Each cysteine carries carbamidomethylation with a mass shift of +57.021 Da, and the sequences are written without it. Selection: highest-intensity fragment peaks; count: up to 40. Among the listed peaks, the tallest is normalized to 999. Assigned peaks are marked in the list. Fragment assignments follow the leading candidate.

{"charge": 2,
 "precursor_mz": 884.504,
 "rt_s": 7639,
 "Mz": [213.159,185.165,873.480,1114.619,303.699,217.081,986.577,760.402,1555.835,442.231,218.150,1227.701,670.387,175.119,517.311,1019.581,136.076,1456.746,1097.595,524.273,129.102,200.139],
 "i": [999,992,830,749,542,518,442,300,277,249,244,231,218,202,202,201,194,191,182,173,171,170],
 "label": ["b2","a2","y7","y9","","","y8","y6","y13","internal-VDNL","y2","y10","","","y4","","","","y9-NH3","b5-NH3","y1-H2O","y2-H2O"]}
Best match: IVVDNLQILQDWLAK - confident
Modified residues: none
Chemical formula: C82H134N20O23
Theoretical neutral mass: 1766.9931 Da
Share of listed intensity explained: 75%
Bond coverage: 8 of 14
Protein: Aminotransferase (IGS65_004045, A0AAX1K4P7)
Taxon: Streptococcus mutans
Precursor neutral mass: 1766.993 Da

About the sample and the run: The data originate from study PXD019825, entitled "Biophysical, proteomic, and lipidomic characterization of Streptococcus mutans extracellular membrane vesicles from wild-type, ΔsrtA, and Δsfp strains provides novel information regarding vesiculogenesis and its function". In terms of species, the sample is from Streptococcus mutans serotype C. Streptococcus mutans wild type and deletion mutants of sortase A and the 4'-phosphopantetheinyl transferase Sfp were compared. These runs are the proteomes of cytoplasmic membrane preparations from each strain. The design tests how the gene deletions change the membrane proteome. Conditions of this sample: material: cytoplasmic membrane; medium: Terleckyj defined medium; genotype: srtA deletion. Digested with trypsin. Tandem mass spectra were obtained on Q Exactive HF.